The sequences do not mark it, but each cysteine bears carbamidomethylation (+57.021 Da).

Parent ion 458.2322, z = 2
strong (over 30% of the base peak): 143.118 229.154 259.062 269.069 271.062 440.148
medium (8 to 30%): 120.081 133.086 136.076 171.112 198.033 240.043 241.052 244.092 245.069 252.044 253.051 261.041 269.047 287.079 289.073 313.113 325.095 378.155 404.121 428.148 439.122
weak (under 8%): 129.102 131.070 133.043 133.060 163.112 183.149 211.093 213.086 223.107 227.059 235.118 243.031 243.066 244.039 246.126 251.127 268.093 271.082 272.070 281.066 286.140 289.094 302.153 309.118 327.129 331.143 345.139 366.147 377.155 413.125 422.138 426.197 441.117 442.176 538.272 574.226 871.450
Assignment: GIDQCIPL [0.95]
Modified residues: only the fixed ones | Elemental formula: C39H66N10O13S | Precursor error: -3.6 ppm | Matched intensity: 21% | Neutral mass: 914.450 Da | Cleavage: one end was not made by the enzyme
Annotation:
* 229.154 = y2
* 171.112 = b2
* 286.140 = b3
* 574.226 = b5
* 143.118 = a2
* 133.043 = immonium C(cam)

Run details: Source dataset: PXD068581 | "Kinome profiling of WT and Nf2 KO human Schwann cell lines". Species: Homo sapiens. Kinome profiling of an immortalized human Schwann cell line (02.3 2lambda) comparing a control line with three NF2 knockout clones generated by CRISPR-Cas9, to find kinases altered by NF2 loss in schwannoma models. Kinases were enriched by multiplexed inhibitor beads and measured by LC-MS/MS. Conditions of this sample: strain: hTERT ipn02.3 2lambda Schwann cell line; material: cultured Schwann cells; genotype: NF2 knockout; clone: NF2 knockout clone 3; medium: DMEM with 10% fetal bovine serum; extract: multiplexed kinase inhibitor bead (MIB) enrichment. The protease here was trypsin. MS instrument: Q Exactive HF | fragmentation: HCD.